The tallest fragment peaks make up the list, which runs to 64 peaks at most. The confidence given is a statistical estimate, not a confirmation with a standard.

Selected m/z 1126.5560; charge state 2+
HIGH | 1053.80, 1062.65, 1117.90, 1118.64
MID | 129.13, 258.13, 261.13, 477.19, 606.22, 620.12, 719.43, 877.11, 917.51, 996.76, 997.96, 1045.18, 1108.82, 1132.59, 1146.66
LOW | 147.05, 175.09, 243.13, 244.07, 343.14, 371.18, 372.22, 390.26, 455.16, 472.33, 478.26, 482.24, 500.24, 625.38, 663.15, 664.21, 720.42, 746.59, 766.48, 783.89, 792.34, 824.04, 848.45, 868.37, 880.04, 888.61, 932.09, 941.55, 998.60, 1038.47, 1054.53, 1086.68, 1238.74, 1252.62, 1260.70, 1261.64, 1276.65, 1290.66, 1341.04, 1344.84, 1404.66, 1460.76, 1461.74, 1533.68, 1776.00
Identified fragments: 129.13 b2 or y1-H2O | 147.05 y1 | 243.13 y2-H2O | 258.13 b3 | 261.13 y2 | 343.14 a4 | 371.18 b4 | 390.26 y3 | 472.33 a5 | 477.19 y4 | 478.26 y4 M+1 | 482.24 b5-H2O | 500.24 b5 | 606.22 y5 | 719.43 y6 | 720.42 y6 M+1 | 792.34 b7 | 824.04 b14 2+ | 848.45 y7 | 877.11 y14 2+ | 941.55 y15 2+ | 996.76 b17 2+ | 1053.80 b18 2+ or y17-H2O 2+ | 1062.65 y17 2+ | 1117.90 p-H2O 2+ | 1132.59 y9 | 1260.70 y10 | 1261.64 y10 M+1 | 1276.65 b11 | 1404.66 b12 | 1460.76 y12 | 1461.74 y12 M+1 | 1533.68 b13 | 1776.00 b15
Ranking: {"GAELEYESLKRQELESENK": 0.99}
Mods: none; Molecular formula: C95H154N26O37; Error: +0.3 ppm; Explained intensity: 64%; From protein: Unconventional myosin-Va (Myo5a, Q99104); Protein positions: 1198-1216

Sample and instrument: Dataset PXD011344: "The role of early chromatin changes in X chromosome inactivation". The specimen is from Mus musculus. Nuclear extracts, anti-FLAG M2 magnetic bead IP, on-bead trypsin/LysC digestion, C18 StageTip desalting; nano-LC on 50 cm C18 column, 100 min gradient, Orbitrap Fusion with HCD fragmentation and ion trap MS2; label-free quantification. The sample: strain: TX1072 female embryonic stem cell line or derived clone; material: embryonic stem cell nuclear extract; extract: anti-FLAG immunoprecipitation, on-bead digest. Proteolysis was carried out with trypsin. The peptide ions were fragmented by HCD; the mass spectrometer was Orbitrap Fusion. MS2 resolution: low (0.5 m/z tolerance).